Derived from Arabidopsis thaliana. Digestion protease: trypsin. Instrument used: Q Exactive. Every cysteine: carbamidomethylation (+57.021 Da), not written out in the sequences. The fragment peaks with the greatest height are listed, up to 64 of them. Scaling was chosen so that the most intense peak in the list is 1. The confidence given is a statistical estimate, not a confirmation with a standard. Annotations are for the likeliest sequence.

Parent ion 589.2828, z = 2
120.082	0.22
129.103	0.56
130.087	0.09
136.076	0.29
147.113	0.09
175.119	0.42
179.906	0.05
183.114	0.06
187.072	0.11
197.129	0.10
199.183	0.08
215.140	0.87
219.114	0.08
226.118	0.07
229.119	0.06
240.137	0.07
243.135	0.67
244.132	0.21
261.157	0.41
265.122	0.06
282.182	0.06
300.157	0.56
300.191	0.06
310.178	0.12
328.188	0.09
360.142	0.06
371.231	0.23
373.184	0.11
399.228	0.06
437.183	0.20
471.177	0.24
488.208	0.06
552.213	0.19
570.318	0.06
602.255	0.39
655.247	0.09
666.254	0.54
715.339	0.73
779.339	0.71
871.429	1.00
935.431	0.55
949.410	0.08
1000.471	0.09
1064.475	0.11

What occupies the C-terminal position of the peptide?
Arginine (R)

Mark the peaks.
175.119 = y1, 437.183 = y3, 552.213 = y4, 666.254 = y5, 779.339 = y6, 935.431 = y8, 1064.475 = y9, 243.135 = b2, 300.157 = b3, 399.228 = b4, 373.184 = y3-CH4SO, 602.255 = y5-CH4SO, 715.339 = y6-CH4SO, 871.429 = y8-CH4SO, 1000.471 = y9-CH4SO, 215.140 = a2, 371.231 = a4, 187.072 = internal EG

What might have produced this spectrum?
LEGVINDM[+15.9949]DR (near certain, 99%)

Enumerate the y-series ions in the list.
y1, y3, y4, y5, y6, y8 and y9.

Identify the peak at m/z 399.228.
The ion at m/z 399.228 is b4, corresponding to the first 4 residues (LEGV), charge 1+.

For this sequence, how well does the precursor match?
Taking 589.2795 as the calculated m/z, the error equals +5.6 ppm.